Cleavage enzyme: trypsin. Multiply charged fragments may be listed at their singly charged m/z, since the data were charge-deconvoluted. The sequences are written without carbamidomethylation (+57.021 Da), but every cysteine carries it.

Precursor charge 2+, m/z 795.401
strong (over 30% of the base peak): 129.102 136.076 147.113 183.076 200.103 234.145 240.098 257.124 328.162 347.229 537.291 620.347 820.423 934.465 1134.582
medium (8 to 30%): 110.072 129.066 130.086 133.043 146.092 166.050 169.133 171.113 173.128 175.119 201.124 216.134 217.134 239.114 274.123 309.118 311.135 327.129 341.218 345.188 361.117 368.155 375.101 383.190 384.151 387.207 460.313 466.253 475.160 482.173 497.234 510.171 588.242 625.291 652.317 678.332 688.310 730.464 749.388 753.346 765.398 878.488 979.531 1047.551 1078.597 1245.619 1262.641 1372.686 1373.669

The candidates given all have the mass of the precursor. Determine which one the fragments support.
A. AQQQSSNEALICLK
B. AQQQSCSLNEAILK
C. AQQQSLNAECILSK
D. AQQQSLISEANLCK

Answer: C
How many b and y ions does each candidate match? 6 for A, 6 for B, 13 for C and 7 for D.

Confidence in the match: almost certain, 99%
Ions assigned:
* 200.103 = b2
* 234.145 = y2
* 934.465 = y8
* 183.076 = b2-NH3
* 1134.582 = y10
* 347.229 = y3
* 257.124 = int QQ
* 620.347 = y5
* 820.423 = y7
* 147.113 = y1
* 129.102 = y1-H2O
* 328.162 = b3
* 749.388 = y6
* 1372.686 = y12-H2O
* 1047.551 = y9
* 1262.641 = y11
* 460.313 = y4
* 130.086 = y1-NH3
* 311.135 = b3-NH3
* 1373.669 = y12-NH3
* 274.123 = int CI
* 201.124 = int SL
* 1245.619 = y11-NH3
* 753.346 = b7-NH3
* 475.160 = int NAEC
* 216.134 = y2-H2O
* 173.128 = int SL-CO
* 361.117 = int AEC
* 133.043 = immonium C(cam)
* 387.207 = int CIL